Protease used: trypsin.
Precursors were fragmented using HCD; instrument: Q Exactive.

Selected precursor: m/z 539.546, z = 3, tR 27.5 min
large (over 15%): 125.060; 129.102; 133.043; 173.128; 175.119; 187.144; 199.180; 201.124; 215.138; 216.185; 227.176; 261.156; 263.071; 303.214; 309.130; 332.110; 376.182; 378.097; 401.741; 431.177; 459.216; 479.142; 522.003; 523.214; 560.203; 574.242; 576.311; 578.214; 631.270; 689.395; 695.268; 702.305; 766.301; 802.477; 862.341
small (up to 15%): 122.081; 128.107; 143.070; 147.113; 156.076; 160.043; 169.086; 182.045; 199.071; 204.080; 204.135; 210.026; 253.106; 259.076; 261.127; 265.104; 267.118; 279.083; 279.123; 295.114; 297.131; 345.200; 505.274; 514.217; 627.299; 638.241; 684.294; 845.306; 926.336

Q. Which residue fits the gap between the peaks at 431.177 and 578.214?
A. The peaks are 147.037 apart, matching methionine (M) with oxidation with residue mass 147.035.

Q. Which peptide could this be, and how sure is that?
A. VTDDM(ox)LC(cam)AGDM(ox)DGGK
Est. probability: 99%

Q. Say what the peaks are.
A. {"y7-CH4SO+": 631.27, "y3+": 261.16, "y8-CH4SO+": 702.31, "immonium C(cam)": 133.04, "y7+": 695.27, "y8+": 766.30, "int(DDM(ox))": 378.10, "y5-CH4SO+": 459.22, "b5+": 578.21, "a2+": 173.13, "int(TDDM(ox))": 479.14, "b4+": 431.18, "int(TDD)": 332.11, "y1-H2O+": 129.10, "y9-CH4SO+": 862.34, "b2+": 201.12, "y5+": 523.21, "y4+": 376.18, "b5-H2O+": 560.20, "y2+": 204.14, "y9+": 926.34, "y5-H2O++": 253.11, "b5-CH4SO+": 514.22, "y1+": 147.11, "y6+": 638.24, "b6-CH4SO+": 627.30}

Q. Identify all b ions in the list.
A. b2, b4 and b5.